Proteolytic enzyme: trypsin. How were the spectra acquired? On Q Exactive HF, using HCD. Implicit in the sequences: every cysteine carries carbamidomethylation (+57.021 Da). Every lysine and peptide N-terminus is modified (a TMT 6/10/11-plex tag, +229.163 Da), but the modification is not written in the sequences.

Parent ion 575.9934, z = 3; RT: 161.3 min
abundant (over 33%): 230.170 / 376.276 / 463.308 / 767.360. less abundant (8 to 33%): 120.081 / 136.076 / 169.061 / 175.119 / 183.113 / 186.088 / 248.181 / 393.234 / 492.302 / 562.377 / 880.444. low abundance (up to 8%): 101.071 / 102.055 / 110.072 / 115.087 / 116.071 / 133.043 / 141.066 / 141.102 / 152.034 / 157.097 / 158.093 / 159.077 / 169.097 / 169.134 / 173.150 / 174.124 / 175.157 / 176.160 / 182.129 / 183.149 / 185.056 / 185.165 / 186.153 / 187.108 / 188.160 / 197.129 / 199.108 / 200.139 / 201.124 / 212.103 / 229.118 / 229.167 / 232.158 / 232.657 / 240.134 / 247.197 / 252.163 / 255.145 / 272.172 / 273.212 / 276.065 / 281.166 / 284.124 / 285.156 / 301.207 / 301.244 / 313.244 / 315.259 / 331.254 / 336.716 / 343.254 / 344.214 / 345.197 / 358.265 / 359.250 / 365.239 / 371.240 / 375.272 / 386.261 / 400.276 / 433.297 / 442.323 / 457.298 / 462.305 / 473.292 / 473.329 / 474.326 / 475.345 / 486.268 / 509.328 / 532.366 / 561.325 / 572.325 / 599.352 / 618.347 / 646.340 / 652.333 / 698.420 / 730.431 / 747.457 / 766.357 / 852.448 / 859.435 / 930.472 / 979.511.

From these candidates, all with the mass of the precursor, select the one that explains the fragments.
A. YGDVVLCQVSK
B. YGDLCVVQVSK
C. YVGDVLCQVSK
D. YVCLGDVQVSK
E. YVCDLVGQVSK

E, i.e. YVCDLVGQVSK. Looking at matched b and y ions, we get 5 for A, 5 for B, 6 for C, 7 for D and 11 for E.

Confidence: 0.99
Fragment ions: imm. Q 101.071; imm. C(cam) 133.043; imm. Y 136.076; int. VG 157.097; int. GQ-CO 158.093; int. VS-H2O 169.097; int. GQ 186.088; int. VS 187.108; int. DL-CO 201.124; int. DL 229.118; cleaved tag 230.170; y2++ 232.158; int. CD 276.065; int. VGQ 285.156; y4-H2O++ 336.716; y1-H2O 358.265; y1-NH3 359.250; a1 365.239; y1 376.276; b1 393.234; y2 463.308; b2 492.302; y3 562.377; b3 652.333; y5-NH3 730.431; y5 747.457; b4 767.360; a5 852.448; b5 880.444; b6 979.511